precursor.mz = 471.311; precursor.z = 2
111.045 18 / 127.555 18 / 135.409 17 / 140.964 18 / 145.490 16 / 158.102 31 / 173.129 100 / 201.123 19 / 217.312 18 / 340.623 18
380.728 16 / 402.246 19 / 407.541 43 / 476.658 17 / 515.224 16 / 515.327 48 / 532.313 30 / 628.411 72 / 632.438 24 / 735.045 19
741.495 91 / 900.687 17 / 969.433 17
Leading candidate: SLILNILR (0.90)
Formula: C43H80N12O11
Cleavages seen: 3 of 7
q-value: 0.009
Species: Homo sapiens
Observed mass: 940.607 Da
Order not fixed by the main ion series: S1-L2, N5-R8
Peaks accounted for:
- 173.129: a2
- 741.495: y6
- 628.411: y5
- 515.327: y4
- 201.123: b2

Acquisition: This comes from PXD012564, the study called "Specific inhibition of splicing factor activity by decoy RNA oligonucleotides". The sample was sourced from Homo sapiens. Sample conditions: strain: HEK293; material: nuclear extract; extract: biotinylated RNA oligonucleotide pull-down. The digest was prepared with trypsin. Spectra from Q Exactive. Charge deconvolution was applied to those fragments whose charge was readable.